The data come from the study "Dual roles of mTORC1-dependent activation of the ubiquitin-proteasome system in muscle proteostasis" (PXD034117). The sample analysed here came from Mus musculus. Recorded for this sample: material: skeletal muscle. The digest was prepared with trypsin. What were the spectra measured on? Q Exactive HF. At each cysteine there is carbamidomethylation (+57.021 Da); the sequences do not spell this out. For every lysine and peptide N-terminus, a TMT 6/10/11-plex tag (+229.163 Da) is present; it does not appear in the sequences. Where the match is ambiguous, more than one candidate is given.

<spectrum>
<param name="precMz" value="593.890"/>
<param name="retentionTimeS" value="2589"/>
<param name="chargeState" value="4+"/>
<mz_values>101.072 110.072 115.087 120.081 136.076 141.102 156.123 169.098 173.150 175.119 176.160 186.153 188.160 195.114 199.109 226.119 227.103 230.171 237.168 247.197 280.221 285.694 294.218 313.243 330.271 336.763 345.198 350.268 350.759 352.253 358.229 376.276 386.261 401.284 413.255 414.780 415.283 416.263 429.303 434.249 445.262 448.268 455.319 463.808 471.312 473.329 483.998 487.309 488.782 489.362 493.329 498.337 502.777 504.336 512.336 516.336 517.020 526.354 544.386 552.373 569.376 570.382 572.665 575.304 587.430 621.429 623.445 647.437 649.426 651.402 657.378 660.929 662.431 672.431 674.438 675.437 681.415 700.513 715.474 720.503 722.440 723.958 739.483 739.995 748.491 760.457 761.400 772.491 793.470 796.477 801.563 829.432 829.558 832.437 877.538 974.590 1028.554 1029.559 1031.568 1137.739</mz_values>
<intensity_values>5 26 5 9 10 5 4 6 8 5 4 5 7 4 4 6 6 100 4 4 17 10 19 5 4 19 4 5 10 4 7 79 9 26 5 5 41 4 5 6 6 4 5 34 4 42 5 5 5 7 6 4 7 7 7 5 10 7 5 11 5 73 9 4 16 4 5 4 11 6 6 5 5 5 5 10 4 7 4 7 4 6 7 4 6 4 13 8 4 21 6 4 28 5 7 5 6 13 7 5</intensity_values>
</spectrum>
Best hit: KIEPPPKVPEPPK
Confidence: probable
Modifications: only the fixed ones
Formula: C101[13C]16H194N20[15N]4O26
Monoisotopic mass: 2371.5014 Da
Share of listed intensity explained: 57%
Protein: Titin (Ttn, A2ASS6)
Protein positions: 10167-10179
Organism: Mus musculus
Measured neutral mass: 2371.531 Da
Residues the ladder does not order: P6-K7, P9-E10
Fragment matches: 376.276 is y1 | 473.329 is y2 | 237.168 is y2++ | 570.382 is y3 | 285.694 is y3++ | 796.477 is y5 | 675.437 is y8++ | 723.958 is y9++ | 772.491 is y10++ | 587.430 is b1 | 294.218 is b1++ | 700.513 is b2 | 350.759 is b2++ | 829.558 is b3 | 415.283 is b3++ | 463.808 is b4++ | 512.336 is b5++ | 739.483 is b7++ | 493.329 is b7+++ | 526.354 is b8+++ | 455.319 is y2-H2O | 552.373 is y3-H2O | 681.415 is y4-H2O | 877.538 is y6-H2O | 801.563 is a3 | 195.114 is PP internal | 199.109 is EP-CO internal | 227.103 is EP internal | 649.426 is PPPK internal | 748.491 is PPPKV internal | 230.171 is tag ion